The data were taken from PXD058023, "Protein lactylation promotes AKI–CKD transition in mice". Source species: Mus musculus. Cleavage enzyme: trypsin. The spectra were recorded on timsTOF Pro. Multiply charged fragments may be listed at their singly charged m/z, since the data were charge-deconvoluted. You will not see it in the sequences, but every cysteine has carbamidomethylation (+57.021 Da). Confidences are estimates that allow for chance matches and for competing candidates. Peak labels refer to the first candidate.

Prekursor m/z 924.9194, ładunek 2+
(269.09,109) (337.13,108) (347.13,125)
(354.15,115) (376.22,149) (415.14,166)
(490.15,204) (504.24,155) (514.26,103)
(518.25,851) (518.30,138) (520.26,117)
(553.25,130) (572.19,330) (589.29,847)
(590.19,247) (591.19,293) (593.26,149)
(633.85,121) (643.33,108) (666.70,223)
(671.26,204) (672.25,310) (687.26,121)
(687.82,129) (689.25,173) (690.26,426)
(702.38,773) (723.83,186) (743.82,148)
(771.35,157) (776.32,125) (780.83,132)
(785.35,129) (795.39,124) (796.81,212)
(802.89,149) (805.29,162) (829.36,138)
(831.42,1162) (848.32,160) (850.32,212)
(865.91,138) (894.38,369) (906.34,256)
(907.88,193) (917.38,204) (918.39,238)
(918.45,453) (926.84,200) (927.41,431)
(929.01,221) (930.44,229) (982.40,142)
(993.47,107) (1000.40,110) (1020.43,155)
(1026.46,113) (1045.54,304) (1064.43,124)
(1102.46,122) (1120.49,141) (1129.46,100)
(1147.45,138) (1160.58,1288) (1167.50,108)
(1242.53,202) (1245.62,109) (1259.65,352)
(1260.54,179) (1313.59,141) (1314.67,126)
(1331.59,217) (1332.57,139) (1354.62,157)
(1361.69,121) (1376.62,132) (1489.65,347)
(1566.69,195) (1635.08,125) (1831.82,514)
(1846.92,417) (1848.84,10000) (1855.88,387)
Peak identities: 518.25 is y5, 589.29 is y6 +A, 702.38 is y7 +L, 831.42 is y8 +E, 1045.54 is y9 +K(hib), 1160.58 is y10 +D, 1259.65 is y11 +V, 802.89 is y14 2+ +EDT, 590.19 is b5, 689.25 is b6 +V, 1147.45 is b9 +DK(hib)E, 1260.54 is b10 +L, 1331.59 is b11 +A, 572.19 is b5-H2O, 671.26 is b6-H2O, 1000.40 is b8-H2O, 1129.46 is b9-H2O, 1242.53 is b10-H2O, 1313.59 is b11-H2O, 1848.84 is prec
Proposed peptides: {"DEEDTVDK(hib)ELAGQDAK": "90%"}
PTMs: hydroxyisobutyrylation on K8 | Molecular formula: C75H121N19O35 | Calculated mass: 1847.8272 Da | Precursor error: -1.6 ppm | Bond coverage: 8 of 15 | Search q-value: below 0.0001 | Protein: Annexin A13 (Anxa13, Q99JG3) | Species: Mus musculus | Measured neutral mass: 1847.824 Da | Order taken from the database: D1-E2, E3-T5, G12-K16